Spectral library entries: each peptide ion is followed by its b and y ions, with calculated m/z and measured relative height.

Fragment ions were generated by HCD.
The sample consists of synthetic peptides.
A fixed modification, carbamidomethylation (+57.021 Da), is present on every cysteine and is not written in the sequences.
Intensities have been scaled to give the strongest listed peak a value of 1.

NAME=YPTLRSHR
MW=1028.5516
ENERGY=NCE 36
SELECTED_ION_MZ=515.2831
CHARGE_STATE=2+
       mz  Relative       Ion
=============================
  175.119      1.00       y1+
  261.123      0.10       b2+
  312.178      0.07       y2+
  334.701      0.04      y5++
  362.171      0.05       b3+
  399.210      0.17       y3+
  428.227      0.01      b7++
  433.751      0.42      y7++
  475.255      0.01       b4+
  555.311      0.04       y4+
  631.356      0.07       b5+
  668.395      0.01       y5+
  718.388      0.06       b6+
  769.443      0.06       y6+
  855.447      0.39       b7+
  866.495      0.03       y7+

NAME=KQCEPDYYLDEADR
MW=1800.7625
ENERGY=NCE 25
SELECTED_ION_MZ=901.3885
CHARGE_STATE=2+
       mz  Relative       Ion
=============================
  175.119      0.31       y1+
  257.161      0.06       b2+
  361.183      0.17       y3+
  417.191      0.09       b3+
  490.226      0.36       y4+
  546.234      0.52       b4+
  605.253      0.18       y5+
  628.775      0.09     y10++
  718.337      0.08       y6+
  758.314      0.38       b6+
  837.341      0.72     y13++
  881.400      0.24       y7+
  921.377      0.07       b7+
 1044.463      0.46       y8+
 1256.543      1.00      y10+
 1312.551      0.20      b10+
 1385.586      0.18      y11+
 1545.616      0.25      y12+

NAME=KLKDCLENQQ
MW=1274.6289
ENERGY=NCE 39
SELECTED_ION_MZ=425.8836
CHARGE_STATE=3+
       mz  Relative       Ion
=============================
  147.076      1.00       y1+
  242.186      0.28       b2+
  323.173      0.09      b5++
  370.281      0.10       b3+
  379.715      0.21      b6++
  444.236      0.21      b7++
  485.308      0.12       b4+
  501.258      0.12      b8++
  645.339      0.16       b5+
  758.423      0.21       b6+
  887.466      0.17       b7+
 1001.508      0.05       b8+

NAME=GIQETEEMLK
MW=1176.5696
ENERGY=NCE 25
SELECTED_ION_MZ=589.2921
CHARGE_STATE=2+
       mz  Relative       Ion
=============================
  147.113      0.24       y1+
  171.113      0.52       b2+
  260.197      0.10       y2+
  299.171      0.35       b3+
  375.689      0.11      y6++
  391.237      0.11       y3+
  428.214      0.07       b4+
  440.210      0.07      y7++
  504.239      1.00      y8++
  520.280      0.20       y4+
  529.262      0.04       b5+
  649.323      0.25       y5+
  750.370      0.58       y6+
  879.413      0.84       y7+
  918.387      0.02       b8+
 1007.471      0.71       y8+
 1031.471      0.04       b9+

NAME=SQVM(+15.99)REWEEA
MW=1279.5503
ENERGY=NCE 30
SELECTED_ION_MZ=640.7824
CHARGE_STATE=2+
       mz  Relative       Ion
=============================
  216.098      1.00       b2+
  219.098      0.16       y2+
  315.166      0.17       b3+
  348.140      0.09       y3+
  374.176      0.06      b6++
  467.216      0.08      b7++
  531.737      0.27      b8++
  596.259      0.16      b9++
  618.303      0.09       b5+
  747.345      0.33       b6+
  819.363      0.19       y6+
  933.425      0.42       b7+
  966.399      0.31       y7+
 1062.467      0.51       b8+
 1065.467      0.46       y8+